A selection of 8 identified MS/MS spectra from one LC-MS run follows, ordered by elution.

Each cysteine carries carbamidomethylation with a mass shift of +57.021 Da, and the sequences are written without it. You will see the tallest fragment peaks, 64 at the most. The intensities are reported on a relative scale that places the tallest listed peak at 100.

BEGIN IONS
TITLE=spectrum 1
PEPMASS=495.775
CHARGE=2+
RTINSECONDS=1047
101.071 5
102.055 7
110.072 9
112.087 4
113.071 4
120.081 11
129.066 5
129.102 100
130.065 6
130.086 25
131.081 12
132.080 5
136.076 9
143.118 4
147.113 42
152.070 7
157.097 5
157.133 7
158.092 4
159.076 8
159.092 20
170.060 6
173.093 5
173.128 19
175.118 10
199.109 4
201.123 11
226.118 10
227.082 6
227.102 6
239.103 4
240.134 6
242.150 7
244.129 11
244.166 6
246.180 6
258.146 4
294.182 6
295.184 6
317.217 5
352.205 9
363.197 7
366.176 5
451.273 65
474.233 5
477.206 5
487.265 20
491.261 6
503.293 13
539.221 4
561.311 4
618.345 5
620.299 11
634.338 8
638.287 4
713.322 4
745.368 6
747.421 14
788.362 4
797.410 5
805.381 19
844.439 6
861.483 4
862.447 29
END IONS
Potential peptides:
- KDLTSEAVK, 0.99
Calculated monoisotopic mass: 989.5393 Da; Matched intensity: 43%; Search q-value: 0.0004; Precursor neutral mass: 989.535 Da; Stretches of unproven order: T4-E6
Matched peaks: imm E at 102.055 | y1-H2O at 129.102 | y1-NH3 at 130.086 | y1 at 147.113 | b2-H2O at 226.118 | b2-NH3 at 227.102 | b2 at 244.129 | y2 at 246.180 | y5-H2O^2 at 258.146 | y3 at 317.217 | parent-NH3^2 at 487.265 | y6 at 634.338 | b7 at 745.368 | y7 at 747.421 | b8 at 844.439 | y8 at 862.447

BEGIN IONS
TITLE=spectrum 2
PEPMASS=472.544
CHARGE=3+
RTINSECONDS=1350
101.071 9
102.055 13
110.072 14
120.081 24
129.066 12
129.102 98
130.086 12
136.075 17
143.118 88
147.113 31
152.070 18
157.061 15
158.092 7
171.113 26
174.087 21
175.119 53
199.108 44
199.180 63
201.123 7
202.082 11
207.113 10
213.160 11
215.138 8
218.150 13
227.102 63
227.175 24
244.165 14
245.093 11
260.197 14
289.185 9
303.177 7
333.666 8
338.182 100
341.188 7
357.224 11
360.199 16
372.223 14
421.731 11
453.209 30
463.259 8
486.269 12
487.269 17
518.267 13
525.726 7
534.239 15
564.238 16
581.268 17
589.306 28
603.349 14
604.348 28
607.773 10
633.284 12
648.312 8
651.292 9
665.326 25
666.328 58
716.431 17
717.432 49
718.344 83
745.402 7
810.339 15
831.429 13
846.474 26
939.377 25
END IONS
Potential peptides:
- NSFKENDQDYR, 0.99
Calculated monoisotopic mass: 1414.6113 Da; Matched intensity: 27%; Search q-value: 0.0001; Taxon: Marchantia polymorpha; Precursor neutral mass: 1414.610 Da; Stretches of unproven order: N6-D7
Matched peaks: imm Q at 101.071 | imm E at 102.055 | imm F at 120.081 | imm Y at 136.075 | y1-NH3 at 158.092 | a2 at 174.087 | y1 at 175.119 | b2 at 202.082 | y2 at 338.182 | y3 at 453.209 | y8-NH3^2 at 525.726 | y8^2 at 534.239 | y4-NH3 at 564.238 | y4 at 581.268 | y9^2 at 607.773 | y10^2 at 651.292 | y6 at 810.339 | y7 at 939.377

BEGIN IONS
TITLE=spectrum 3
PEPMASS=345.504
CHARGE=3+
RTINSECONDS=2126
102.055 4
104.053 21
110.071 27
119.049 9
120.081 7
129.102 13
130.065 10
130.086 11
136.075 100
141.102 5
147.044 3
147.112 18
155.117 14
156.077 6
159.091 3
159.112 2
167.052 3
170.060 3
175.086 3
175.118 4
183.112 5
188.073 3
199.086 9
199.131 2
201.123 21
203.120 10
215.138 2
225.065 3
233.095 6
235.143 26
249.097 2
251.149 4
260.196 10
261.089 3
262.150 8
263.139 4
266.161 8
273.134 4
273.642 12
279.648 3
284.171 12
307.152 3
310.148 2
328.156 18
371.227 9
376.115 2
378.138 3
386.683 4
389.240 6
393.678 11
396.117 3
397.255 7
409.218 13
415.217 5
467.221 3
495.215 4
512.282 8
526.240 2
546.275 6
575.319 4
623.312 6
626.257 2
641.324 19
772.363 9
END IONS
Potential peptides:
- YVMEDLHK, 0.99
Calculated monoisotopic mass: 1033.4903 Da; Matched intensity: 56%; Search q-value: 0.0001; Precursor neutral mass: 1033.490 Da; Stretches of unproven order: Y1-V2
Matched peaks: imm E at 102.055 | imm M at 104.053 | imm H at 110.071 | y1-H2O at 129.102 | y1-NH3 at 130.086 | imm Y at 136.075 | y1 at 147.112 | y3^2 at 199.131 | int. ME-CO at 233.095 | a2 at 235.143 | int. LH at 251.149 | int. ME at 261.089 | b2 at 263.139 | y2-H2O at 266.161 | y2 at 284.171 | int. MED at 376.115 | y6^2 at 386.683 | y3 at 397.255 | int. EDLH at 495.215 | y4 at 512.282 | y5-H2O at 623.312 | y5 at 641.324 | y6 at 772.363

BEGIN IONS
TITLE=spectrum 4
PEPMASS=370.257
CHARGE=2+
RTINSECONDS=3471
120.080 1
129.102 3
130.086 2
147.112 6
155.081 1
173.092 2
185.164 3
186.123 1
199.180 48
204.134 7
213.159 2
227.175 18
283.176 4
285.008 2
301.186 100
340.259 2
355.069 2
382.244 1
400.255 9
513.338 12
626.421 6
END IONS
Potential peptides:
- LLLVPGK, 0.99
Calculated monoisotopic mass: 738.5004 Da; Matched intensity: 97%; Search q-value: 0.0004; Taxon: Marchantia polymorpha; Precursor neutral mass: 738.499 Da; Stretches of unproven order: none
Matched peaks: y1-H2O at 129.102 | y1-NH3 at 130.086 | y1 at 147.112 | int. PG at 155.081 | int. LV-CO at 185.164 | y2-H2O at 186.123 | a2 at 199.180 | y2 at 204.134 | int. LV at 213.159 | b2 at 227.175 | y3-H2O at 283.176 | y3 at 301.186 | b3 at 340.259 | y4-H2O at 382.244 | y4 at 400.255 | y5 at 513.338 | y6 at 626.421

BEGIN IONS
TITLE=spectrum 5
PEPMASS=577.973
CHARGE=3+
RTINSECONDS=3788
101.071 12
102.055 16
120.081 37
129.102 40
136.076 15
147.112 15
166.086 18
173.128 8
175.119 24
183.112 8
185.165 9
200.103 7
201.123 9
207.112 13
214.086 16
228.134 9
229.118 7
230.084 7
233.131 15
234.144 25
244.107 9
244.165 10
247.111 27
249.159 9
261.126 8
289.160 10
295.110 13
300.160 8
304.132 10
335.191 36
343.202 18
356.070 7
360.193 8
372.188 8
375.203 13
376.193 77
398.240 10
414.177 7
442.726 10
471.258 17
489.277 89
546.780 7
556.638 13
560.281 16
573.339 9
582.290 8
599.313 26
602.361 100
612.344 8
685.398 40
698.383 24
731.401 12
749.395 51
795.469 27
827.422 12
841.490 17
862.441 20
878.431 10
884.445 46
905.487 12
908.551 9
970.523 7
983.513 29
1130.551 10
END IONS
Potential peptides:
- KDQVQVEGVM(+15.99)LISNR, 0.99
Calculated monoisotopic mass: 1730.8985 Da; Matched intensity: 66%; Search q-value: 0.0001; Taxon: Marchantia polymorpha; Precursor neutral mass: 1730.897 Da; Stretches of unproven order: K1-Q3
Matched peaks: imm Q at 101.071 | imm E at 102.055 | int. IS-CO at 173.128 | y1 at 175.119 | int. IS-H2O at 183.112 | int. IS at 201.123 | int. QV at 228.134 | int. VE at 229.118 | int. M(+15.99)L-CO at 233.131 | int. VM(+15.99) at 247.111 | int. M(+15.99)L at 261.126 | y2 at 289.160 | b5^2 at 300.160 | int. GVM(+15.99) at 304.132 | y6-CH4SO^2 at 343.202 | int. VM(+15.99)L at 360.193 | b3 at 372.188 | y6^2 at 375.203 | y3 at 376.193 | b8^2 at 442.726 | b4 at 471.258 | y4 at 489.277 | parent-CH4SO^3 at 556.638 | b5-NH3 at 582.290 | b5 at 599.313 | y5 at 602.361 | y6-CH4SO at 685.398 | b6 at 698.383 | y6 at 749.395 | b7 at 827.422 | y8-CH4SO at 841.490 | b8 at 884.445 | y8 at 905.487 | y9-CH4SO at 970.523 | b9 at 983.513 | b10 at 1130.551

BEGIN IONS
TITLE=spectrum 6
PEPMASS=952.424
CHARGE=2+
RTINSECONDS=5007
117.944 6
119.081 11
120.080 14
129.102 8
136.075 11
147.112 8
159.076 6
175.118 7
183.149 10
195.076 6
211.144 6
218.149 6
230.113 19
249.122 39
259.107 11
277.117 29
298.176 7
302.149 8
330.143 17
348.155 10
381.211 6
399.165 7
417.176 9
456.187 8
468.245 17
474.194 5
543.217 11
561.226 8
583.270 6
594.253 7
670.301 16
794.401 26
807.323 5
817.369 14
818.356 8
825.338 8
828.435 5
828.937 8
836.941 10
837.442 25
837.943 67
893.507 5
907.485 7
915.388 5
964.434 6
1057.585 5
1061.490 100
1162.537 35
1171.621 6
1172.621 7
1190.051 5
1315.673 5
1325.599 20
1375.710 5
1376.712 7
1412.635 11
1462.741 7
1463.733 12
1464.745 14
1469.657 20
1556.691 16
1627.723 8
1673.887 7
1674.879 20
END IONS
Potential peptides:
- EFASGSYTPFFSDSYAK, 0.99
Calculated monoisotopic mass: 1902.8312 Da; Matched intensity: 55%; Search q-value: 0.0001; Taxon: Marchantia polymorpha; Precursor neutral mass: 1902.833 Da; Stretches of unproven order: E1-F2
Matched peaks: imm F at 120.080 | y1-H2O at 129.102 | imm Y at 136.075 | y1 at 147.112 | int. AS at 159.076 | y2 at 218.149 | a2 at 249.122 | b2-H2O at 259.107 | b2 at 277.117 | b3-H2O at 330.143 | b3 at 348.155 | y3 at 381.211 | b4-H2O at 417.176 | y4 at 468.245 | b5-H2O at 474.194 | b6-H2O at 561.226 | y5 at 583.270 | int. PFFSD at 594.253 | y6 at 670.301 | y7 at 817.369 | b8-H2O at 825.338 | y8 at 964.434 | y9 at 1061.490 | y10 at 1162.537 | y11 at 1325.599 | y12 at 1412.635 | y13 at 1469.657 | y14 at 1556.691 | y15 at 1627.723

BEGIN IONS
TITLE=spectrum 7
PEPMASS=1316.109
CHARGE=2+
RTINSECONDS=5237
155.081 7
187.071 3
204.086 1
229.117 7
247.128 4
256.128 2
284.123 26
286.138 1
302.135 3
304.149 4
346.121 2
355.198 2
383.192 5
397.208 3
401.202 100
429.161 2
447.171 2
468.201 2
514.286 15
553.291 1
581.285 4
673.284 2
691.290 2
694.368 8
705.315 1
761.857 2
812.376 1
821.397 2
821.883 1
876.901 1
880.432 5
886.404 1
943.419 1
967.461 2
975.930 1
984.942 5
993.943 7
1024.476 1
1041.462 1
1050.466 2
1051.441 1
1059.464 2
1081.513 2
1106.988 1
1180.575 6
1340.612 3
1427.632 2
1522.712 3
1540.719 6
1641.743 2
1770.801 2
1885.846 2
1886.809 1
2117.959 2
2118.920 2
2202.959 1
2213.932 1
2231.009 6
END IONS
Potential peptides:
- CVAHLIGESGGVCSITEDTMLPGEV, 0.99
Calculated monoisotopic mass: 2630.2026 Da; Matched intensity: 90%; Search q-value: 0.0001; Taxon: Marchantia polymorpha; Precursor neutral mass: 2630.203 Da; Stretches of unproven order: C1-H4, G7-E8, E24-V25
Matched peaks: int. PG at 155.081 | int. GE at 187.071 | y2-H2O at 229.117 | y2 at 247.128 | int. PGE at 284.123 | y3-H2O at 286.138 | y3 at 304.149 | int. TED at 346.121 | y4-H2O at 383.192 | int. LPGE at 397.208 | y4 at 401.202 | int. TEDT at 447.171 | b4 at 468.201 | y5 at 514.286 | a5 at 553.291 | b5 at 581.285 | b6 at 694.368 | b14-H2O^2 at 705.315 | b15-H2O^2 at 761.857 | b16-H2O^2 at 812.376 | b16^2 at 821.397 | b17-H2O^2 at 876.901 | b8 at 880.432 | b18^2 at 943.419 | b9 at 967.461 | b19-H2O^2 at 984.942 | b19^2 at 993.943 | b10 at 1024.476 | b20-H2O^2 at 1050.466 | b20^2 at 1059.464 | b11 at 1081.513 | b12 at 1180.575 | b13 at 1340.612 | b14 at 1427.632 | b15-H2O at 1522.712 | b15 at 1540.719 | b17 at 1770.801 | b18 at 1885.846 | b21 at 2231.009

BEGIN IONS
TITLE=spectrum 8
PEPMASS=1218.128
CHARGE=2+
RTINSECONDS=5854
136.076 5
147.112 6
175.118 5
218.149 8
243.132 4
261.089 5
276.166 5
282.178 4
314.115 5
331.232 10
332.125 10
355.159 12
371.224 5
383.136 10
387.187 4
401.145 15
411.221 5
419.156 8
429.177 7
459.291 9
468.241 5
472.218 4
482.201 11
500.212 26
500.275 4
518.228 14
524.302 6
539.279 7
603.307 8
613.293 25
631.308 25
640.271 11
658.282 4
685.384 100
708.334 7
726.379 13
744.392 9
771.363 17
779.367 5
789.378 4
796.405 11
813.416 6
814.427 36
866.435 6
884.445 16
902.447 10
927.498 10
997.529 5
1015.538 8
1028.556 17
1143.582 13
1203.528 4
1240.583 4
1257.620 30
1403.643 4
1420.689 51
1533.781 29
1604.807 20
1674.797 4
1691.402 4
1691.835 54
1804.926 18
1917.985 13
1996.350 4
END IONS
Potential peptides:
- EMASVLISALYNDTIEPEQLAK, 0.99
Calculated monoisotopic mass: 2434.2301 Da; Matched intensity: 77%; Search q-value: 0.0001; Taxon: Marchantia polymorpha; Precursor neutral mass: 2434.241 Da; Stretches of unproven order: E1-M2, T14-I15, P17-E18
Matched peaks: imm Y at 136.076 | y1 at 147.112 | y2 at 218.149 | int. IE at 243.132 | b2 at 261.089 | b3-H2O at 314.115 | y3 at 331.232 | b3 at 332.125 | int. PEQ at 355.159 | int. ASVL at 371.224 | b4-H2O at 401.145 | b4 at 419.156 | y4 at 459.291 | int. PEQL at 468.241 | b5-H2O at 500.212 | b5 at 518.228 | int. PEQLA at 539.279 | b6-H2O at 613.293 | b6 at 631.308 | y6 at 685.384 | b7-H2O at 726.379 | b7 at 744.392 | b8-H2O at 813.416 | y7 at 814.427 | b9-H2O at 884.445 | b10-H2O at 997.529 | b10 at 1015.538 | y9 at 1028.556 | y10 at 1143.582 | y11 at 1257.620 | y12 at 1420.689 | y13 at 1533.781 | y14 at 1604.807 | y15-NH3 at 1674.797 | y15 at 1691.835 | y16 at 1804.926

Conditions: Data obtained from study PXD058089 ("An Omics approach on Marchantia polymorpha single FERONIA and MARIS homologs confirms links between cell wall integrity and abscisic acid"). The analysed material came from Marchantia polymorpha. Sample details: run type: fraction series; material: thallus with rhizoids; pooled conditions: Tak-1, Tak-2, Mpfer-1, Mpmri-1; extract: strong cation exchange fractionation; fraction: SCX fraction 7. Protease used: trypsin. Spectra were recorded on Q Exactive Plus using HCD fragmentation.